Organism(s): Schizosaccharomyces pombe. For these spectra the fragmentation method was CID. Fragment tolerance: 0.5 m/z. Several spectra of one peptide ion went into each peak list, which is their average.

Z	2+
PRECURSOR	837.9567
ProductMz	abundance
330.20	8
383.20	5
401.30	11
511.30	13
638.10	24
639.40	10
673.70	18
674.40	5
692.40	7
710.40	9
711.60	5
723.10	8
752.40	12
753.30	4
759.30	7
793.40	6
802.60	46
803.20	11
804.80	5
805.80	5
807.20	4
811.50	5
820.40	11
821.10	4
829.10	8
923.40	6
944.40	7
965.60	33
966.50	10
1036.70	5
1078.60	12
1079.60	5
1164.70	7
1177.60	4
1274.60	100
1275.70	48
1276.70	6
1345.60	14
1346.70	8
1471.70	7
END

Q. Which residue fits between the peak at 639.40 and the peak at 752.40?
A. The peaks are 113.00 apart, matching leucine or isoleucine (L/I) with residue mass 113.08.

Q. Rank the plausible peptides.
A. TEVAPVINVLQSGYGK - 0.99

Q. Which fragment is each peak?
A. 511.30 (y5), 639.40 (y6), 752.40 (y7), 965.60 (y9), 1078.60 (y10), 1177.60 (y11), 1274.60 (y12), 638.10 (y12²⁺), 1345.60 (y13), 673.70 (y13²⁺), 723.10 (y14²⁺), 330.20 (b3), 401.30 (b4), 710.40 (b7), 923.40 (b9), 1036.70 (b10), 1164.70 (b11), 1471.70 (b14), 383.20 (b4-H2O), 692.40 (b7-H2O), 829.10 (prec-H2O²⁺), 711.60 (b7 iso1), 753.30 (y7 iso1), 966.50 (y9 iso1), 1079.60 (y10 iso1), 1275.70 (y12 iso1), 1346.70 (y13 iso1)

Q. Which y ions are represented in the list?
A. y5, y6, y7, y9, y10, y11, y12, y13 and y14.

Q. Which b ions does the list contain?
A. b3, b4, b7, b9, b10, b11 and b14.

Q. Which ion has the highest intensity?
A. The peak at m/z 1274.60 is y12: the last 12 residues (PVINVLQSGYGK), charge 1+.